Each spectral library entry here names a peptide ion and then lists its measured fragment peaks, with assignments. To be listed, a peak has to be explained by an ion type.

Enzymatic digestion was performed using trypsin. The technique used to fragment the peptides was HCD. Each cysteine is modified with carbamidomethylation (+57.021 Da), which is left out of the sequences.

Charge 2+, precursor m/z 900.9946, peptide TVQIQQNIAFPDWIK
* 129.102   114 = y1-H2O
* 130.086   79 = y1-NH3
* 147.113   123 = y1
* 159.092   126 = immonium W
* 173.129   470 = a2
* 201.123   306 = b2
* 260.197   74 = y2
* 311.172   386 = b3-H2O
* 329.182   680 = b3
* 370.209   106 = internal-QIQ
* 399.166   417 = internal-PDW
* 442.267   126 = b4
* 446.279   181 = y3
* 484.256   131 = internal-IQQN
* 512.249   171 = internal-PDWI
* 658.357   999 = y5
* 791.923   81 = y13-H2O++
* 805.428   314 = y6
* 876.463   429 = y7
* 989.545   92 = y8
* 1103.589   210 = y9
* 1231.651   134 = y10
* 1359.704   156 = y11
* 1360.713   184 = y11 M+1
* 1472.797   117 = y12
Reliability: 0.90

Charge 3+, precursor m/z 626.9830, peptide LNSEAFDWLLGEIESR
* 143.119   48 = internal-LG-CO
* 158.093   63 = y1-NH3
* 159.092   295 = immonium W
* 171.113   85 = internal-LG
* 175.120   154 = y1
* 200.143   46 = a2
* 211.108   84 = b2-NH3
* 217.081   41 = internal-SE
* 228.135   113 = b2
* 245.126   69 = y2-NH3
* 262.151   264 = y2
* 288.118   56 = internal-SEA
* 302.115   63 = internal-DW
* 391.196   65 = y3
* 504.278   199 = y4
* 633.317   166 = y5
* 690.342   999 = y6
* 803.427   689 = y7
* 916.516   80 = y8
* 946.401   75 = b8-NH3
Reliability: 0.99

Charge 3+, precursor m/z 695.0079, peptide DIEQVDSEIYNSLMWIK
* 147.113   232 = y1
* 159.092   229 = immonium W
* 201.124   999 = a2
* 229.119   329 = b2
* 260.198   93 = y2
* 315.167   85 = internal-NSL
* 446.274   120 = y3
* 577.319   261 = y4
* 777.429   269 = y6
* 891.472   198 = y7
* 1037.499   103 = y8-NH3
* 1054.545   220 = y8
Reliability: 0.99

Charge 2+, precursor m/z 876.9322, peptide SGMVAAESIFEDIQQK
* 129.102   505 = y1-H2O
* 130.086   289 = y1-NH3
* 147.113   519 = y1
* 242.151   233 = internal-VAA
* 258.145   380 = y2-NH3
* 275.172   466 = y2
* 276.101   999 = b3
* 347.176   280 = a4
* 370.210   261 = internal-IQQ
* 375.171   284 = b4
* 385.220   449 = y3-H2O
* 386.205   298 = y3-NH3
* 392.143   228 = internal-FED
* 403.230   273 = y3
* 428.196   243 = b5-H2O
* 446.207   408 = b5
* 516.315   440 = y4
* 517.249   289 = b6
* 631.347   301 = y5
* 760.384   488 = y6
* 907.449   968 = y7
* 1107.566   806 = y9
* 1236.610   431 = y10
* 1237.613   474 = y10 M+1
* 1307.646   623 = y11
* 1378.691   620 = y12
Reliability: 0.99

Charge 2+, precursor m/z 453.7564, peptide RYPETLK
* 70.066   166 = immonium P
* 74.061   284 = immonium T
* 84.045   52 = immonium E-H2O
* 84.082   578 = immonium K-NH3
* 86.097   999 = immonium L/I
* 101.108   39 = immonium K
* 102.056   39 = immonium E
* 112.087   59 = immonium R-NH3
* 129.103   600 = y1-H2O
* 130.087   706 = y1-NH3
* 136.076   57 = immonium Y
* 147.113   911 = y1
* 242.186   31 = y2-H2O
* 260.197   159 = y2
* 292.176   32 = a2
* 303.145   48 = b2-NH3
* 315.158   55 = b5-H2O++
* 320.172   119 = b2
* 361.245   50 = y3
* 444.748   58 = p-H2O++
* 518.273   76 = a4
* 529.242   30 = b4-NH3
* 546.267   371 = b4
* 587.340   23 = y5
* 619.321   113 = a5
* 629.303   216 = b5-H2O
* 647.316   446 = b5
* 732.405   272 = a6
* 742.388   27 = b6-H2O
* 760.401   180 = b6
Reliability: 0.90

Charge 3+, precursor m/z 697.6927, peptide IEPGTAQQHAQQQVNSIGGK
* 147.113   128 = y1
* 215.139   609 = a2
* 243.134   322 = b2
* 256.129   199 = internal-PGT
* 261.157   505 = y3
* 283.141   538 = internal-TAQ-H2O
* 301.151   361 = internal-TAQ
* 575.319   214 = y6
* 616.980   664 = y18+++
* 674.381   147 = y7
* 700.337   999 = b13-H2O++
* 797.411   242 = y15++
* 802.445   115 = y8
* 876.443   381 = y17++
* 924.969   754 = y18++
* 1058.555   127 = y10
* 1129.598   198 = y11
* 1399.667   582 = b13-H2O
Reliability: 0.99